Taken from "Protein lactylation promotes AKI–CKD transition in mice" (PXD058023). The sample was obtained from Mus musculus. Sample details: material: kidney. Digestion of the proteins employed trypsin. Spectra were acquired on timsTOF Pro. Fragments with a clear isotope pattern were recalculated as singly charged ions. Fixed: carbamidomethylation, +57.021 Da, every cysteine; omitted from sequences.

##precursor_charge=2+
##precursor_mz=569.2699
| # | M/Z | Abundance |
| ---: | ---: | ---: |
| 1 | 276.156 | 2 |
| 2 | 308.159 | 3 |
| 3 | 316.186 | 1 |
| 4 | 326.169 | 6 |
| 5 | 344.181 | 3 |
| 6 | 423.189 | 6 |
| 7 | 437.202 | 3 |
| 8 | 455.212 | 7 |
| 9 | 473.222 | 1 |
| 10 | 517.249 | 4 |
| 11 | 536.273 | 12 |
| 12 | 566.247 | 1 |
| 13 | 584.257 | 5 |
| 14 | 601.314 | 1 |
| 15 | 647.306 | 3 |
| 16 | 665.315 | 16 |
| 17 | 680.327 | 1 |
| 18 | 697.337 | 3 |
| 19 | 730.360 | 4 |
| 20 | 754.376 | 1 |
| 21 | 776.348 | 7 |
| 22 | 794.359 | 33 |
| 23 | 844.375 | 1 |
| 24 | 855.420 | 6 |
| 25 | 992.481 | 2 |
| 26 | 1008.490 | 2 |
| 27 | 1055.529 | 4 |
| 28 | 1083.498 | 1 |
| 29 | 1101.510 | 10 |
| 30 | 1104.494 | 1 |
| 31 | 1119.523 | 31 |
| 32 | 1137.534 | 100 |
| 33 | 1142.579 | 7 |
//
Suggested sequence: EK(+86.04)EELM(+15.99)EK
Match probability: 0.90
Elemental formula: C47H80N10O20S | Calculated mass: 1136.5271 Da | Precursor mass error: -1.6 ppm | Intensity explained: 74% | Bond coverage: 6 of 7 | Protein: Moesin (Msn, P26041) | Organism: Mus musculus
Matched peaks:
m/z 276.156: y2
m/z 423.189: y3
m/z 536.273: y4
m/z 665.315: y5
m/z 794.359: y6
m/z 1008.490: y7
m/z 344.181: b2
m/z 473.222: b3
m/z 601.314: y5-CH4SO
m/z 647.306: y5-H2O
m/z 730.360: y6-CH4SO
m/z 776.348: y6-H2O
m/z 326.169: b2-H2O
m/z 455.212: b3-H2O
m/z 584.257: b4-H2O
m/z 697.337: b5-H2O
m/z 844.375: b6-H2O
m/z 316.186: a2
m/z 1137.534: parent